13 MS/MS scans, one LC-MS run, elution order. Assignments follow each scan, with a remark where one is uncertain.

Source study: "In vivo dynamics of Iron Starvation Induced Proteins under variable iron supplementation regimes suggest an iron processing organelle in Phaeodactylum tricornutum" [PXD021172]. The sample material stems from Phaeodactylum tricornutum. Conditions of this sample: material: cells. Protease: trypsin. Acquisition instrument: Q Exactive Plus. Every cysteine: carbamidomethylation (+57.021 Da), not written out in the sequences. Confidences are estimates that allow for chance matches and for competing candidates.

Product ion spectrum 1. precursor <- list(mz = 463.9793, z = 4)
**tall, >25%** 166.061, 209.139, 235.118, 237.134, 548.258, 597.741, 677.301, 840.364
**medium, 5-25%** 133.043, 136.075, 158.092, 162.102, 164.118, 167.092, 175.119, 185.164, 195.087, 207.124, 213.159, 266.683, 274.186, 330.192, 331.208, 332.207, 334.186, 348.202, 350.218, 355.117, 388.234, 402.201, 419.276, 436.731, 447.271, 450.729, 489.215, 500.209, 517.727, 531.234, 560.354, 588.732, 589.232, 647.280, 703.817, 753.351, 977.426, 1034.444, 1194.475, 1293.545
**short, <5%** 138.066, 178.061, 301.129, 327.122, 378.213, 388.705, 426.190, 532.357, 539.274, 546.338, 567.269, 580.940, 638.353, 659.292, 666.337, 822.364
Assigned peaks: 133.043 immonium C(cam), 136.075 immonium Y, 158.092 y1-NH3, 167.092 int GH-CO, 175.119 y1, 185.164 int VI-CO, 195.087 int GH, 207.124 int PH-CO, 209.139 int HV-CO, 213.159 int VI, 235.118 int PH, 237.134 int HV, 274.186 y2, 301.129 int HY, 330.192 b3-H2O, 331.208 y3, 334.186 int PHV, 348.202 b3, 350.218 int HVI, 355.117 int CGH, 419.276 a4, 447.271 b4, 489.215 y8^2, 517.727 y9^2, 531.234 y5-NH3, 532.357 a5, 546.338 int PHVIV, 548.258 y5, 560.354 b5, 588.732 y10-H2O^2, 589.232 y10-NH3^2, 597.741 y10^2, 647.280 y11^2, 659.292 y6-H2O, 677.301 y6, 703.817 y12^2, 753.351 y13^2, 840.364 y7, 977.426 y8, 1034.444 y9, 1194.475 y10, 1293.545 y11
Assignment: IPHVIVCGHYECGGVR
Confidence in the match: almost certain, 99%

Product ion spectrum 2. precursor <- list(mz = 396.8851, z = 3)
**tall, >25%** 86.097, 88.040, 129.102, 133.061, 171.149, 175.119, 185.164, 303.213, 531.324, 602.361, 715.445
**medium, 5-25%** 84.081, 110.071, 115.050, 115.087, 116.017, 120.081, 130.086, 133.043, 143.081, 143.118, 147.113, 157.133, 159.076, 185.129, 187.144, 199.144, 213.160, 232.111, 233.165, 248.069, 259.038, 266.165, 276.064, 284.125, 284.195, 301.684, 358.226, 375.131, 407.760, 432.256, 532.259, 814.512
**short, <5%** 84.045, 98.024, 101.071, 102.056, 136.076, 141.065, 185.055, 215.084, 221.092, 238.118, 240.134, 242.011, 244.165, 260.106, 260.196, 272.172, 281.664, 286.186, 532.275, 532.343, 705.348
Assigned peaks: 84.045 immonium E-H2O, 84.081 immonium K-NH3, 86.097 immonium L/I, 88.040 a1, 102.056 immonium E, 133.043 immonium C(cam), 157.133 int LA-CO, 171.149 int VV-CO, 175.119 y1, 185.129 int LA, 185.164 int VL-CO, 199.144 int VV, 213.160 int VL, 232.111 int CV-CO, 248.069 a2, 260.106 int CV, 266.165 y4^2, 276.064 b2, 284.195 int VLA, 286.186 y2-NH3, 301.684 y5^2, 303.213 y2, 358.226 y6^2, 375.131 b3, 407.760 y7^2, 432.256 y3, 531.324 y4, 602.361 y5, 715.445 y6, 814.512 y7
Assignment: DCVVLAVEKR
Confidence in the match: almost certain, 99%

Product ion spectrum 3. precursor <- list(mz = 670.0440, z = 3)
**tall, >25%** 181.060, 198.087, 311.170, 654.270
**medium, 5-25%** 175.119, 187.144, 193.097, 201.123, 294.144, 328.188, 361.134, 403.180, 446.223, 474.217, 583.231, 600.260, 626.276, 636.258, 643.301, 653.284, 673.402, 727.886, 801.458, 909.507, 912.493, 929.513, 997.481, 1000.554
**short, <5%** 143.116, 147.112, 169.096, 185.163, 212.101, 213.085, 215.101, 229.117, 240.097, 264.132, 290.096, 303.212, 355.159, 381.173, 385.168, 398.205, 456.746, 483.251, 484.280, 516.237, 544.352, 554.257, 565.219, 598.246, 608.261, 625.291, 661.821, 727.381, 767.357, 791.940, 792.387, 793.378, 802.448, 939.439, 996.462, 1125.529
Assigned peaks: 147.112 y1, 215.101 b2, 303.212 y2, 328.188 b3, 456.746 y7-NH3^2, 544.352 y4, 673.402 y5, 727.381 y13^2, 801.458 y6, 909.507 b9, 912.493 y7-NH3, 929.513 y7, 1000.554 y8
Assignment: VDLVKPDAAVAQQEQIRK
Confidence in the match: highly likely, 90%

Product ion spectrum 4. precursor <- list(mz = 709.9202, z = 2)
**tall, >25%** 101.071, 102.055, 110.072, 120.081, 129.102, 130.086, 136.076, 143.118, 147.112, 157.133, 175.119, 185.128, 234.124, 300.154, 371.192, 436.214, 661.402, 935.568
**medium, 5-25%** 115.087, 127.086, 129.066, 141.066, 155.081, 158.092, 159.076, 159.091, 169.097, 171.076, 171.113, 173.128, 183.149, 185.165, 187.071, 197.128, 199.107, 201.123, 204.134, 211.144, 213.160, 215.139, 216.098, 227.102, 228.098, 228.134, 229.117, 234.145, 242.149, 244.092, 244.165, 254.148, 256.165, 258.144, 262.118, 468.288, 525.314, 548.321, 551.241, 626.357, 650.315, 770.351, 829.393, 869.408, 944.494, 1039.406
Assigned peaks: 101.071 immonium Q, 110.072 immonium H, 129.102 y1-H2O, 130.086 y1-NH3, 147.112 y1, 157.133 a2, 185.128 b2, 256.165 b3, 258.144 y2-NH3, 300.154 int IAD, 371.192 b4, 468.288 y8^2, 525.314 y4, 548.321 int PIVTH, 626.357 y5, 661.402 int PIVTHI, 935.568 y8
Assignment: AIADIPIVTHIQK
Confidence in the match: almost certain, 99%

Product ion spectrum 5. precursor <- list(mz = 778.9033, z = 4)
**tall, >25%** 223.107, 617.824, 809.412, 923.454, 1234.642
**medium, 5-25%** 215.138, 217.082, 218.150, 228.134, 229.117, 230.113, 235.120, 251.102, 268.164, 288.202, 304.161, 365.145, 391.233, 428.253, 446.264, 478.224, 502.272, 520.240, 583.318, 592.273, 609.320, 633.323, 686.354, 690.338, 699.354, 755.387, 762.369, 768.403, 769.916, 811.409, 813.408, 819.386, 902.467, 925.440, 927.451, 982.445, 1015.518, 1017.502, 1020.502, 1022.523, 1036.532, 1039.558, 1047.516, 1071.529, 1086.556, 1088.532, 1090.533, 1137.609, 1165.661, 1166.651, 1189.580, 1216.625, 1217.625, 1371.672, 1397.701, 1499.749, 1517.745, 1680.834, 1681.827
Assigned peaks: 215.138 int TL, 218.150 y2, 223.107 int SY-CO, 228.134 int NL, 229.117 int LD, 230.113 int TQ, 251.102 int SY, 268.164 b3-H2O, 365.145 int SYN, 428.253 y4-H2O, 446.264 y4, 478.224 int SYNL, 583.318 y5, 592.273 int PEHLD, 617.824 y11^2, 699.354 y12^2, 809.412 y7, 923.454 y8, 1036.532 y9, 1086.556 b20-H2O^2, 1216.625 y11-H2O, 1217.625 y11-H2O+i, 1234.642 y11, 1397.701 y12
Assignment: VVSYNLLSSHLATTTQYPTLNPEHLDAK
Confidence in the match: highly likely, 90%

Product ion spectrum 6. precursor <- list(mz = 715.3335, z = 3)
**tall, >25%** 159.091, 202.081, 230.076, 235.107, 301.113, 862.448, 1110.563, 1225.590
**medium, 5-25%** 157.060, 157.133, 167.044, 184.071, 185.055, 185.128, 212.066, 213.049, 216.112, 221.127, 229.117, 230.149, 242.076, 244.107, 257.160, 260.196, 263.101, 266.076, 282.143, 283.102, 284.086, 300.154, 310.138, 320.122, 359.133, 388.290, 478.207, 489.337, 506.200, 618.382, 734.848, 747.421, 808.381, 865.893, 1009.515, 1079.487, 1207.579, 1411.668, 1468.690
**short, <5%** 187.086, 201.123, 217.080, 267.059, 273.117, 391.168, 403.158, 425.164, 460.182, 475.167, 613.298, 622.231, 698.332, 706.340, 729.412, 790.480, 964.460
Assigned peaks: 157.133 int AI-CO, 159.091 immonium W, 185.128 int AI, 201.123 int ID-CO, 202.081 a2, 212.066 b2-H2O, 213.049 b2-NH3, 216.112 int GW-CO, 217.080 int DT, 229.117 int ID, 230.076 b2, 230.149 int TK, 235.107 int DF-CO, 244.107 int GW, 260.196 y2, 263.101 int DF, 273.117 a3, 283.102 b3-H2O, 284.086 b3-NH3, 300.154 int DAI, 301.113 b3, 320.122 int DFG, 359.133 int GWD, 388.290 y3, 403.158 int WDT, 460.182 int GWDT, 475.167 int DEET, 489.337 y4, 506.200 int DFGW, 613.298 y10^2, 618.382 y5, 706.340 y11^2, 729.412 y6-H2O, 734.848 y12^2, 747.421 y6, 808.381 y13^2, 862.448 y7, 865.893 y14^2, 1009.515 y8, 1110.563 y9, 1207.579 y10-H2O, 1225.590 y10, 1411.668 y11, 1468.690 y12
Assignment: NDAIDFGWDTFDEETKLK
Confidence in the match: almost certain, 99%

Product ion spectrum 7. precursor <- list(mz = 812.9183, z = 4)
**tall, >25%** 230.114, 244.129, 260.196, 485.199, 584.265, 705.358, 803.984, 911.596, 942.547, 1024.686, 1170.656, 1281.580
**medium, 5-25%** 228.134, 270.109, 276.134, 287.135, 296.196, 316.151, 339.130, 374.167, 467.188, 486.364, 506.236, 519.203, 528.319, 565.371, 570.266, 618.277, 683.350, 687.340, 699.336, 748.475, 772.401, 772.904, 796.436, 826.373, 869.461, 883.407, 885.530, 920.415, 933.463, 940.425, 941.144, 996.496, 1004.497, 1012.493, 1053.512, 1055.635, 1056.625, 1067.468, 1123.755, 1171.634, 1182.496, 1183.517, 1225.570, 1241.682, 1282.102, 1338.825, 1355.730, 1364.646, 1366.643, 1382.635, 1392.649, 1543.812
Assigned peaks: 260.196 y2, 287.135 int TNA, 296.196 b3-H2O, 316.151 int TVD, 374.167 int STNA, 486.364 y4, 528.319 y9^2, 748.475 y6, 772.401 y14^2, 772.904 y14^2+i, 885.530 y7, 942.547 y8, 1004.497 b18^2, 1055.635 y9, 1170.656 y10, 1241.682 y11, 1355.730 y12, 1543.812 y14
Assignment: ITVDGEDFTRPYTPISTNADIGHFDLLIK
Confidence in the match: highly likely, 90%

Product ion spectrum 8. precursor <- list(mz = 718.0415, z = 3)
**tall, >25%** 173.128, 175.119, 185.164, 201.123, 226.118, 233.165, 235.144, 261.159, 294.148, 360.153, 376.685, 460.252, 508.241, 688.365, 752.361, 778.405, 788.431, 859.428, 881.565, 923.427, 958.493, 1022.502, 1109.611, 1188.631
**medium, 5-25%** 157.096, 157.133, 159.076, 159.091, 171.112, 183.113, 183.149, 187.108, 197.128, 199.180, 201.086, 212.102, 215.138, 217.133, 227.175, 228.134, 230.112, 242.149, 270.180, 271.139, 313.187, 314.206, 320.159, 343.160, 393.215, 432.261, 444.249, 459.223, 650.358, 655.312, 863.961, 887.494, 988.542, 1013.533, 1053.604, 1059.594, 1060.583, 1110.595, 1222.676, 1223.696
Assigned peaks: 233.165 a2, 242.149 int LAG, 261.159 b2, 271.139 int VGN, 294.148 y2, 313.187 int LAGA, 360.153 int PFD, 376.685 y6^2, 393.215 y3, 432.261 a5, 459.223 int PFDV, 460.252 b5, 508.241 y4, 655.312 y5, 688.365 y6-CH4SO, 752.361 y6, 788.431 b9, 859.428 y8-CH4SO, 887.494 b10, 923.427 y8, 958.493 y9-CH4SO, 1013.533 b12-H2O, 1022.502 y9
Assignment: FLAGAITGGVGSVVGNPFDVM(+15.99)K
Confidence in the match: almost certain, 99%

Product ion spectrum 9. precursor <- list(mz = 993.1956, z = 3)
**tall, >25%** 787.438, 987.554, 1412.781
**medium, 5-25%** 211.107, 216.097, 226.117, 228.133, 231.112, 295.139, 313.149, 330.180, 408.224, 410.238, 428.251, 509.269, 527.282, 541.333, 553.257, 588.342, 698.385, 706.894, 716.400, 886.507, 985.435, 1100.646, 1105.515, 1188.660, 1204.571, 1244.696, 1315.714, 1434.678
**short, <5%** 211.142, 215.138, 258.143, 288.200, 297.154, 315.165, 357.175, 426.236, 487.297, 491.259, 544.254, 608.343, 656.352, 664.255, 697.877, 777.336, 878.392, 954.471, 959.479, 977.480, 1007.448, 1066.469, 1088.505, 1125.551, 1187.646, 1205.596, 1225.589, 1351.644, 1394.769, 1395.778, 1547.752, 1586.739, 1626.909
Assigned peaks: 211.107 b2-NH3, 211.142 int IP, 215.138 int TI, 216.097 int QS, 226.117 int PAG, 228.133 b2, 258.143 int GSI, 288.200 y2, 297.154 b3-H2O, 313.149 int PAGS, 315.165 b3, 410.238 b4-H2O, 426.236 int PAGSI, 428.251 b4, 487.297 y4, 527.282 int PAGSIT, 541.333 b5, 588.342 y5, 656.352 b6, 698.385 y6-H2O, 706.894 y14^2, 716.400 y6, 787.438 y7, 886.507 y8, 987.554 y9, 1100.646 y10, 1105.515 b10, 1204.571 b11, 1244.696 y12, 1315.714 y13, 1351.644 b12, 1394.769 y14-H2O, 1395.778 y14-H2O+i, 1412.781 y14, 1434.678 b13-H2O, 1626.909 y16
Assignment: VQSLLDSSQM(+15.99)VFTIPAGSITVAQTQALR
Confidence in the match: almost certain, 99%

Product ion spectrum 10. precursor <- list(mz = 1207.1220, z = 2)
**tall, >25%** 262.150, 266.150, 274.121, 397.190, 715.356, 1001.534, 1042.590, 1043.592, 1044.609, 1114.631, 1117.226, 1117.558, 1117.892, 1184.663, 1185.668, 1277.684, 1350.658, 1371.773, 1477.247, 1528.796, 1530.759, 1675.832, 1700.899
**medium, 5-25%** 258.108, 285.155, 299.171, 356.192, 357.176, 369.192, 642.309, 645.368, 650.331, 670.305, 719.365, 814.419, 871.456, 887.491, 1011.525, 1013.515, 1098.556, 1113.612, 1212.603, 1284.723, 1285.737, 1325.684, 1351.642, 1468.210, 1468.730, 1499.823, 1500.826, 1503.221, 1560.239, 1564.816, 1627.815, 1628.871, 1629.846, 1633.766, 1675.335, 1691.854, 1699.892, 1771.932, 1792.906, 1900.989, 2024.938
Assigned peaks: 262.150 y2, 369.192 b3-H2O, 719.365 y7, 1042.590 y10, 1113.612 y11, 1184.663 y12
Assignment: WTVQEAAEQSVAAPLIAASLDSR
Confidence in the match: highly likely, 90%

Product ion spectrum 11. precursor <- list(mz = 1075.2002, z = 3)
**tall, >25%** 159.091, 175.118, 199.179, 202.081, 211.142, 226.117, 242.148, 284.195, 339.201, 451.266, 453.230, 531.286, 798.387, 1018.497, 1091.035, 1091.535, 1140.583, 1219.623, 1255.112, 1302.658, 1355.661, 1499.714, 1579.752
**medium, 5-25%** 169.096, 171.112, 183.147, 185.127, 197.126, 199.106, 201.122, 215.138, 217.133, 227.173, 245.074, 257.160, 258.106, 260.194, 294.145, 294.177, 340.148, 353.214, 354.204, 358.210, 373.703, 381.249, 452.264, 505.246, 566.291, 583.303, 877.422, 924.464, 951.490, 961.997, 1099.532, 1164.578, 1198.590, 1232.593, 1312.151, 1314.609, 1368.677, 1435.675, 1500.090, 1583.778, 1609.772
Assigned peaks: 175.118 y1, 199.179 a2, 227.173 b2, 242.148 int LGA, 284.195 b3, 451.266 y3, 566.291 y4, 583.303 y9^2, 798.387 y13^2, 924.464 y7, 961.997 y16^2, 1091.035 y18^2, 1091.535 y18^2+i, 1140.583 y19^2, 1255.112 y21^2, 1302.658 y22-H2O^2
Assignment: ILGACSLNDVEETILPAFDQLSRDDLYR
Confidence in the match: highly likely, 90%

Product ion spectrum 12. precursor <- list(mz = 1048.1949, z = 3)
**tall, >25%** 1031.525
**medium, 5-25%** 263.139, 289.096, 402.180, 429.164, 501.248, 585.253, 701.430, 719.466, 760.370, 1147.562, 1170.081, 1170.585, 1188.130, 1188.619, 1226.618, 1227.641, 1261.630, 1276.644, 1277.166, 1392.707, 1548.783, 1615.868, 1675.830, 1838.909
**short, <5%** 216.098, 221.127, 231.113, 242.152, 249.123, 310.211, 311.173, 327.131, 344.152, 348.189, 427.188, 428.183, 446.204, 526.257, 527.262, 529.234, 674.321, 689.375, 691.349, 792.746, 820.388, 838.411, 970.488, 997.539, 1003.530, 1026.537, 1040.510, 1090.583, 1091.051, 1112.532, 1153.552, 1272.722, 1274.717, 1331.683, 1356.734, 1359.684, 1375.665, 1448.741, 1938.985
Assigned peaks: 221.127 a2, 231.113 b2-H2O, 249.123 b2, 348.189 y3, 446.204 b4-H2O, 674.321 b6-NH3, 691.349 b6, 820.388 y7, 838.411 y15^2, 1170.081 y20^2, 1170.585 y20^2+i, 1226.618 y21^2, 1261.630 y11, 1331.683 y23-NH3^2, 1675.830 y15, 1838.909 y16, 1938.985 b17
Assignment: FTNTQVICQIVYSLVDGDRILCQANSK
Confidence in the match: highly likely, 90%

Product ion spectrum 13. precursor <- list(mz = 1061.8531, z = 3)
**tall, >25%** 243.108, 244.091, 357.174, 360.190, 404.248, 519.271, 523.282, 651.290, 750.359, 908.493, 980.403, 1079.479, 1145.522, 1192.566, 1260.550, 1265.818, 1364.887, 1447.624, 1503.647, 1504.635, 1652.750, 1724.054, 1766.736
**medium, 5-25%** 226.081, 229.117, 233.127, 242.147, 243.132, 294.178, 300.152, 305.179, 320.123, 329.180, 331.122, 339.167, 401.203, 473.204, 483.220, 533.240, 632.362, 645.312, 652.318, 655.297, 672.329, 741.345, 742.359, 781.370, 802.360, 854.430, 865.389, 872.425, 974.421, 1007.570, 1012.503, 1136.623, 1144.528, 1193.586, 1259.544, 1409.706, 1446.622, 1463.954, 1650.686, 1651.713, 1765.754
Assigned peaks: 331.122 y3-H2O, 483.220 b5-NH3, 651.290 y6, 655.297 b7-NH3, 672.329 b7, 741.345 b8-H2O, 750.359 y7, 854.430 b9-H2O, 865.389 y8, 980.403 y9, 1012.503 b11-H2O, 1079.479 y10, 1144.528 b12-NH3, 1192.566 y11, 1409.706 b27-NH3^2
Assignment: SGLQNATSIASMILTTECIIVDDVKSSNES
Confidence in the match: about even, 60%